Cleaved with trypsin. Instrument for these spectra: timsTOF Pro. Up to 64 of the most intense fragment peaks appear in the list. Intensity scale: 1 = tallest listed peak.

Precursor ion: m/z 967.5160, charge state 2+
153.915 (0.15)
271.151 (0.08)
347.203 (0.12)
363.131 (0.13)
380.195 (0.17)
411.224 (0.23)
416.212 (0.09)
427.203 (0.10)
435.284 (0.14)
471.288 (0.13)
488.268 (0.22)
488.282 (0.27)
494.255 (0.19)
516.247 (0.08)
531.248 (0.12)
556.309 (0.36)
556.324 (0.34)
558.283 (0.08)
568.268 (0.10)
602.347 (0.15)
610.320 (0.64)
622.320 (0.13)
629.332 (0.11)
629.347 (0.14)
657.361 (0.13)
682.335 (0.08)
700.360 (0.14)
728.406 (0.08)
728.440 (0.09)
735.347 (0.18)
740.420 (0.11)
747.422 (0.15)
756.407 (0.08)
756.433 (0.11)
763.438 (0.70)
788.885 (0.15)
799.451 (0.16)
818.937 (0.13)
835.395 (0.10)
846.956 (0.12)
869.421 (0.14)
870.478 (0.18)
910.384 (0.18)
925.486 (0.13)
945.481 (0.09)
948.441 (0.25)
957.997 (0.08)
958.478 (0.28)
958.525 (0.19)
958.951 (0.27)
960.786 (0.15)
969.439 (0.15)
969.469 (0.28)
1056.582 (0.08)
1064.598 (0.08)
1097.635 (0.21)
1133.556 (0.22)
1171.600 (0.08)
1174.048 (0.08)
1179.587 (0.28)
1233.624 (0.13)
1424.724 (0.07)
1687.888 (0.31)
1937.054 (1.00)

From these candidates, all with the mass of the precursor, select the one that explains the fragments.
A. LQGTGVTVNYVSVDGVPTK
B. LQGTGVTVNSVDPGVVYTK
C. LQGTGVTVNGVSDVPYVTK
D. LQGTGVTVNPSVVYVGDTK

B, LQGTGVTVNSVDPGVVYTK.

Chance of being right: 0.99
Peak labels: y3 (411.224); b6 (556.309); b7 (657.361); b8 (756.433); y7 (763.438); y17^2 (846.956); b9 (870.478); prec-H2O^2 (958.525); b11 (1056.582); b12 (1171.600); b15 (1424.724)